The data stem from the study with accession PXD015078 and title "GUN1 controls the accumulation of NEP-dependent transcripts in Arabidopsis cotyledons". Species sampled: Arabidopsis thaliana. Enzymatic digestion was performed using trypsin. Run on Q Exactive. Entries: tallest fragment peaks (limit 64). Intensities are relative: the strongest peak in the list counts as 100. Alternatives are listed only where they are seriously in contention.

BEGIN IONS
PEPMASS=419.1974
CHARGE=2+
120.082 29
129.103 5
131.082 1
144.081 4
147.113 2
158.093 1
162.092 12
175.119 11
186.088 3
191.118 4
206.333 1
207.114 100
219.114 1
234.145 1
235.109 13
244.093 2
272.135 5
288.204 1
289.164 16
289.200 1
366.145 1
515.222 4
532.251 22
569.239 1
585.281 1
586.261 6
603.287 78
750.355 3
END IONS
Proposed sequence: SFANENR
Estimated confidence: secure
Theoretical neutral mass: 836.3777 Da
Mass error: +3.1 ppm
Explained intensity: 91%
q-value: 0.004
Observed mass: 836.380 Da
Order taken from the database: N4-E5
Peak identities: 175.119 -> y1 +R, 289.164 -> y2 +N, 532.251 -> y4 +NE, 603.287 -> y5 +A, 750.355 -> y6 +F, 235.109 -> b2 +SF, 158.093 -> y1-NH3, 272.135 -> y2-NH3, 515.222 -> y4-NH3, 585.281 -> y5-H2O, 586.261 -> y5-NH3, 207.114 -> a2, 186.088 -> int AN, 191.118 -> int FA-CO, 219.114 -> int FA, 244.093 -> int NE, 120.082 -> Imm-F